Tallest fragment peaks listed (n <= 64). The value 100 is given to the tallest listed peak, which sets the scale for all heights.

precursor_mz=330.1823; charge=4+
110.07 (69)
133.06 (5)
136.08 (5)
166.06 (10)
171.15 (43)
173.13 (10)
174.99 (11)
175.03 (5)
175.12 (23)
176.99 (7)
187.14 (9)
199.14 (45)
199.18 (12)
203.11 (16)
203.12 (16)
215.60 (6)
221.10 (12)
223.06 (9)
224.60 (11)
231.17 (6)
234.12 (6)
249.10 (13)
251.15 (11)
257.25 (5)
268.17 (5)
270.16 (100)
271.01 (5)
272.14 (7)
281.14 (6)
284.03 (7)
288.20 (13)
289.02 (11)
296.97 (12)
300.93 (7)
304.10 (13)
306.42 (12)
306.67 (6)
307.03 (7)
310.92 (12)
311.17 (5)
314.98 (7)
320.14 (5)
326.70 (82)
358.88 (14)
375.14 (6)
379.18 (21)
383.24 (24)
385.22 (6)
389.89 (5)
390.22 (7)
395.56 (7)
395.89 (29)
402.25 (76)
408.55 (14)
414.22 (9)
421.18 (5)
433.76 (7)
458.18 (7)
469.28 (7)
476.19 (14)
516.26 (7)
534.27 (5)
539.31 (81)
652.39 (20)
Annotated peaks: imm H at 110.07 | y1 at 175.12 | IH internal at 251.15 | y4 2+ at 270.16 | y2 at 288.20 | y5 2+ at 326.70 | y9 3+ at 358.88 | y6 2+ at 383.24 | y3-NH3 at 385.22 | y3 at 402.25 | y7 2+ at 433.76 | y8 2+ at 469.28 | y4 at 539.31 | y5 at 652.39
Assignment: DQHATIIHNLR
Est. probability: 99%
Modifications: none; Formula: C56H92N20O17; Calculated monoisotopic mass: 1316.6949 Da; Error: +3.9 ppm; Intensity explained: 51%; Cleavages seen: 9 of 10; Protein: Sarcoma antigen 1 (SAGE1, Q9NXZ1); Protein's organism: Homo sapiens; Precursor neutral mass: 1316.700 Da

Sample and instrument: The sample analysed here came from Homo sapiens. Experimental condition: strain: U2OS; material: cells; method: Q Exactive HF; fraction: F2. For digestion, trypsin was used. Ions fragmented via HCD.